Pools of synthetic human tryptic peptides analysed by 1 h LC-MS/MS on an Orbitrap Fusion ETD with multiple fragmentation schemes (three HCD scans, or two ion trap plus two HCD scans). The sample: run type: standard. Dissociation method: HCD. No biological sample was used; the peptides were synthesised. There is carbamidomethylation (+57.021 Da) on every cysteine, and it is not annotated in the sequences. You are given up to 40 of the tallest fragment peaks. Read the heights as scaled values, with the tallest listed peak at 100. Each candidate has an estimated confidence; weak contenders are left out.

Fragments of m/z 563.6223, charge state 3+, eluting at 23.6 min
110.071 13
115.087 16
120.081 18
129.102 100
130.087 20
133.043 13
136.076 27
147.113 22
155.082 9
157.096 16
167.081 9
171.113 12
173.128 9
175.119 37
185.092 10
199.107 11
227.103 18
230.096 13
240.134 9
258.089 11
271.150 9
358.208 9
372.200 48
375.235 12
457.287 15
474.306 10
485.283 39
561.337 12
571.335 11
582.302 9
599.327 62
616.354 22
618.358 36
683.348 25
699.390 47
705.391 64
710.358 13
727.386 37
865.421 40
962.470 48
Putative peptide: RNTLNQPCSGSVSLR - almost certain
Mods: only the fixed ones | Formula: C67H117N25O24S | Theoretical neutral mass: 1687.8424 Da | Precursor error: +1.6 ppm | Bonds covered: 12 of 14 | Order taken from the database: R1-N2, S13-L14
Fragment matches: y(1) +R at 175.119, y(3) +SL at 375.235, y(4) +V at 474.306, y(5) +S at 561.337, y(6) +G at 618.358, y(7) +S at 705.391, y(8) +C at 865.421, y(9) +P at 962.470, b(2) +RN at 271.150, b(3) +T at 372.200, b(4) +L at 485.283, b(5) +N at 599.327, b(6) +Q at 727.386, y(3)-NH3 at 358.208, b(5)-NH3 at 582.302, b(6)-NH3 at 710.358, a(4) at 457.287, a(5) at 571.335, a(6) at 699.390, internal-PC-CO at 230.096, internal-PC at 258.089, imm(C(cam)) at 133.043